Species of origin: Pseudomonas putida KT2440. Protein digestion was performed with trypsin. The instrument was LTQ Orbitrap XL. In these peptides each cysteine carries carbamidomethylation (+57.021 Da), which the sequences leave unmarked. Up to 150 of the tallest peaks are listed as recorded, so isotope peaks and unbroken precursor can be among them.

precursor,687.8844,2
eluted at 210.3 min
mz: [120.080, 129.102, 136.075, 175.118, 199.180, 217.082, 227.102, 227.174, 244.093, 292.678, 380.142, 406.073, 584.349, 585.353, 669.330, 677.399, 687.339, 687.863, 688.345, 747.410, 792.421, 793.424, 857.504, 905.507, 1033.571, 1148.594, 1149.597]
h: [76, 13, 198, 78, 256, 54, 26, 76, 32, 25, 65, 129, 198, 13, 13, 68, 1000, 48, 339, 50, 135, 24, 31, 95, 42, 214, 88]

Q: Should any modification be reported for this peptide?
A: No reportable modification.

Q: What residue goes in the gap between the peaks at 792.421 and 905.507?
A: Difference 113.086, in line with leucine or isoleucine (L/I) (residue mass 113.084).

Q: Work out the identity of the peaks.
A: 199.180 is a2; 1148.594 is y9; 792.421 is y6; 905.507 is y7; 1149.597 is y9+i; 175.118 is y1; 227.174 is b2; 120.080 is F immonium; 677.399 is y5; 1033.571 is y8; 244.093 is internal-DQ; 793.424 is y6+i

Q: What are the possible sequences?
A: LLDQLDFELIR
Estimated confidence: almost certain, 99%
Alternatives: -

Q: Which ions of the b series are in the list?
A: b2.

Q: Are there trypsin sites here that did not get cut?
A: No missed sites.

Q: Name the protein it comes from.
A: Muramoyltetrapeptide carboxypeptidase (PP_4799, Q88DM6), residues 96 to 106.